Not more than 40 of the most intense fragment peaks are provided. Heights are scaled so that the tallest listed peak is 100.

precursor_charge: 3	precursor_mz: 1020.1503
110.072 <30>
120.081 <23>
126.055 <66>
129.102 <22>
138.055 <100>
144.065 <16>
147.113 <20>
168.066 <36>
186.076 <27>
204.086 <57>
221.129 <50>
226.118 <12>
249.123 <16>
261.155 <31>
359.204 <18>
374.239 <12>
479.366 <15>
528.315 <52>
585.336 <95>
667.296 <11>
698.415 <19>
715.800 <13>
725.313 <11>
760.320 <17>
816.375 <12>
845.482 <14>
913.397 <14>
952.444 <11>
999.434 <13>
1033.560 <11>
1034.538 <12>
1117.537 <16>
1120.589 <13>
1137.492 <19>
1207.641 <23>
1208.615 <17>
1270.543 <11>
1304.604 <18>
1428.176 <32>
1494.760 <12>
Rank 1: TFSEGTHFTESHSSLSSSTFLGPGLGGK with O-linked sugar of composition HexNAc1 (+203.079 Da) (unlocalised)
Estimated confidence: 90%
Ion assignments:
110.072 <30> Imm-H
120.081 <23> Imm-F
126.055 <66> none
129.102 <22> y1-H2O
138.055 <100> ox HexNAc fragment
144.065 <16> ox HexNAc fragment
147.113 <20> y1
168.066 <36> ox HexNAc-2H2O
186.076 <27> ox HexNAc-H2O
204.086 <57> ox HexNAc
221.129 <50> a2
226.118 <12> none
249.123 <16> b2
261.155 <31> y3
359.204 <18> none
374.239 <12> y4
479.366 <15> none
528.315 <52> y6
585.336 <95> y7
667.296 <11> none
698.415 <19> y8
715.800 <13> b13-H2O 2+
725.313 <11> none
760.320 <17> b7
816.375 <12> none
845.482 <14> y9
913.397 <14> none
952.444 <11> Y0 3+
999.434 <13> none
1033.560 <11> y11
1034.538 <12> none
1117.537 <16> none
1120.589 <13> y12
1137.492 <19> b10
1207.641 <23> y13
1208.615 <17> none
1270.543 <11> none
1304.604 <18> none
1428.176 <32> Y0 2+
1494.760 <12> y16

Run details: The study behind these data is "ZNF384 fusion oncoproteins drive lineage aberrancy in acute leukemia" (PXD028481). Origin (species): Homo sapiens. The protease used was trypsin. The mass spectrometer used was Q Exactive, with HCD as the fragmentation method.